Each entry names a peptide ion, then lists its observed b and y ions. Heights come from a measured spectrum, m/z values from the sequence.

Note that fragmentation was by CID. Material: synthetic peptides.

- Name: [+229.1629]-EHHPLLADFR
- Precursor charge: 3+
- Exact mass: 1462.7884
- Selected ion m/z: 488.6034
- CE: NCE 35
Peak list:
1) 248.6395 (10) <b2++>
2) 317.1689 (70) <b3++>
3) 322.1874 (529) <y2>
4) 359.2128 (50) <b1>
5) 365.6953 (20) <b4++>
6) 416.2398 (150) <y7++>
7) 422.2374 (100) <b5++>
8) 478.7794 (50) <b6++>
9) 496.2717 (90) <b2>
10) 508.2514 (30) <y4>
11) 514.2980 (30) <b7++>
12) 553.2987 (40) <y9++>
13) 571.8114 (999) <b8++>
14) 621.3355 (90) <y5>
15) 633.3306 (220) <b3>
16) 645.3456 (10) <b9++>
17) 734.4196 (20) <y6>
18) 831.4723 (90) <y7>
//

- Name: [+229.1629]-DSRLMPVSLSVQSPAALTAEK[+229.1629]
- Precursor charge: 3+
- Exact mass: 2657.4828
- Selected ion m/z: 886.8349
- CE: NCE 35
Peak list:
1) 345.1971 (110) <b1>
2) 376.2757 (170) <y1>
3) 416.7310 (20) <b5++>
4) 505.3183 (170) <y2>
5) 514.7916 (30) <b7++>
6) 515.3107 (130) <y8++>
7) 558.8267 (70) <y9++>
8) 576.3555 (240) <y3>
9) 588.3303 (60) <b3>
10) 614.8497 (140) <b9++>
11) 622.8560 (20) <y10++>
12) 658.3657 (350) <b10++>
13) 672.3903 (20) <y11++>
14) 677.4031 (509) <y4>
15) 701.4144 (50) <b4>
16) 707.8999 (240) <b11++>
17) 715.9062 (20) <y12++>
18) 772.4483 (889) <y13++>
19) 790.4872 (290) <y5>
20) 815.9643 (999) <y14++>
21) 832.4548 (130) <b5>
22) 861.5243 (180) <y6>
23) 863.9716 (140) <b14++>
24) 865.4985 (280) <y15++>
25) 899.4902 (200) <b15++>
26) 914.0249 (20) <y16++>
27) 929.5076 (10) <b6>
28) 932.5614 (100) <y7>
29) 935.0087 (609) <b16++>
30) 991.5507 (440) <b17++>
31) 1028.5760 (110) <b7>
32) 1029.6141 (809) <y8>
33) 1036.0872 (30) <y18++>
34) 1042.0746 (180) <b18++>
35) 1077.5931 (100) <b19++>
36) 1114.1377 (20) <y19++>
37) 1115.6080 (40) <b8>
38) 1116.6462 (330) <y9>
39) 1142.1144 (150) <b20++>
40) 1157.6537 (250) <y20++>
41) 1228.6921 (100) <b9>
42) 1244.7048 (130) <y10>
43) 1315.7241 (50) <b10>
44) 1343.7732 (30) <y11>
45) 1414.7926 (90) <b11>
46) 1430.8052 (30) <y12>
47) 1542.8511 (60) <b12>
48) 1543.8893 (60) <y13>
49) 1629.8832 (80) <b13>
50) 1630.9213 (70) <y14>
//

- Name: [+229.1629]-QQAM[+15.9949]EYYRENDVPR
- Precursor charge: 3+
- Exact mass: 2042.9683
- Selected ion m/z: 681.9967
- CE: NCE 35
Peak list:
1) 371.2401 (406) <y3>
2) 606.2938 (125) <y9++>
3) 833.4025 (31) <b5>
4) 837.3750 (999) <b11++>
5) 886.9092 (94) <b12++>
//

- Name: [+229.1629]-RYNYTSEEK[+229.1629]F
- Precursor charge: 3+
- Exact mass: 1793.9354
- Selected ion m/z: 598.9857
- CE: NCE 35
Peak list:
1) 193.6393 (34) <b1++>
2) 275.1710 (34) <b2++>
3) 332.1924 (203) <b3++>
4) 386.2713 (68) <b1>
5) 391.2183 (68) <y4++>
6) 413.7241 (119) <b4++>
7) 464.2479 (356) <b5++>
8) 485.2581 (85) <y6++>
9) 507.7639 (288) <b6++>
10) 523.3442 (813) <y2>
11) 566.7898 (559) <y7++>
12) 572.2852 (999) <b7++>
13) 636.8065 (863) <b8++>
14) 652.3867 (813) <y3>
15) 663.3776 (68) <b3>
16) 705.3430 (51) <y9++>
17) 781.4293 (339) <y4>
18) 815.4355 (119) <b9++>
19) 826.4409 (85) <b4>
20) 868.4614 (897) <y5>
21) 927.4886 (68) <b5>
22) 969.5090 (169) <y6>
23) 1014.5206 (85) <b6>
24) 1132.5724 (68) <y7>
25) 1143.5632 (85) <b7>
26) 1246.6154 (17) <y8>
27) 1272.6058 (34) <b8>
//

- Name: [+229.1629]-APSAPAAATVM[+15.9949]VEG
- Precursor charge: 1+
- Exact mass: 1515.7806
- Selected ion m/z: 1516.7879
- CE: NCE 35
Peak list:
1) 485.2921 (70) <b3>
2) 556.3292 (280) <b4>
3) 651.3018 (20) <y6>
4) 653.3820 (20) <b5>
5) 722.3389 (30) <y7>
6) 724.4191 (230) <b6>
7) 795.4562 (410) <b7>
8) 866.4933 (490) <b8>
9) 961.4659 (190) <y10>
10) 967.5410 (509) <b9>
11) 1032.5031 (60) <y11>
12) 1066.6094 (999) <b10>
13) 1213.6448 (410) <b11>
14) 1216.5878 (719) <y13>
15) 1312.7133 (430) <b12>
16) 1441.7559 (579) <b13>
//

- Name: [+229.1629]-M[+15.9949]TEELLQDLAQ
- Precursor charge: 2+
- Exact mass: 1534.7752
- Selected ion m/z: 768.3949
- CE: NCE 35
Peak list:
1) 446.2245 (333) <y4>
2) 574.2831 (444) <y5>
3) 607.2959 (111) <b3>
4) 687.3672 (666) <y6>
5) 736.3385 (555) <b4>
6) 800.4512 (111) <y7>
7) 849.4225 (555) <b5>
8) 962.5066 (999) <b6>
9) 1090.5652 (666) <b7>
10) 1205.5922 (444) <b8>
11) 1318.6761 (999) <b9>
12) 1389.7133 (999) <b10>
//

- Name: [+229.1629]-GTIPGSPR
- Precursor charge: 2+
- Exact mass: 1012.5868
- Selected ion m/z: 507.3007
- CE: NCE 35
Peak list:
1) 175.1190 (120) <y1>
2) 208.6162 (10) <y4++>
3) 272.1717 (170) <y2>
4) 287.1917 (80) <b1>
5) 359.2037 (40) <y3>
6) 388.2393 (420) <b2>
7) 416.2252 (30) <y4>
8) 501.3234 (719) <b3>
9) 513.2780 (350) <y5>
10) 598.3762 (20) <b4>
11) 626.3621 (190) <y6>
12) 655.3976 (210) <b5>
13) 727.4097 (140) <y7>
14) 742.4297 (999) <b6>
15) 839.4824 (110) <b7>
//

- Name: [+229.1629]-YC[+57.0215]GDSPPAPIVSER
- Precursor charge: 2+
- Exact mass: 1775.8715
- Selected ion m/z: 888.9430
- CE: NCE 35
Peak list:
1) 391.1936 (20) <y3>
2) 393.2336 (60) <b1>
3) 490.2620 (20) <y4>
4) 553.2642 (50) <b2>
5) 610.2856 (20) <b3>
6) 700.3988 (110) <y6>
7) 725.3126 (999) <b4>
8) 771.4359 (10) <y7>
9) 812.3446 (230) <b5>
10) 868.4887 (70) <y8>
11) 909.3974 (20) <b6>
12) 965.5414 (290) <y9>
13) 1052.5735 (879) <y10>
14) 1077.4873 (150) <b8>
15) 1167.6005 (20) <y11>
16) 1224.6219 (70) <y12>
17) 1287.6241 (50) <b10>
18) 1384.6526 (90) <y13>
19) 1386.6925 (50) <b11>
20) 1602.7671 (60) <b13>
//

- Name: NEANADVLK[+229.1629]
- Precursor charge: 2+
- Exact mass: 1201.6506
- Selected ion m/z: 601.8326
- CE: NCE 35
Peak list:
1) 244.0928 (86) <b2>
2) 315.1299 (86) <b3>
3) 376.2757 (534) <y1>
4) 387.7498 (52) <y5++>
5) 429.1729 (86) <b4>
6) 444.7712 (258) <y6++>
7) 480.2898 (190) <y7++>
8) 489.3598 (603) <y2>
9) 500.2100 (190) <b5>
10) 544.8111 (999) <y8++>
11) 588.4282 (241) <y3>
12) 615.2369 (103) <b6>
13) 703.4551 (293) <y4>
14) 714.3053 (207) <b7>
15) 774.4922 (155) <y5>
16) 827.3893 (190) <b8>
17) 888.5352 (172) <y6>
18) 959.5723 (121) <y7>
//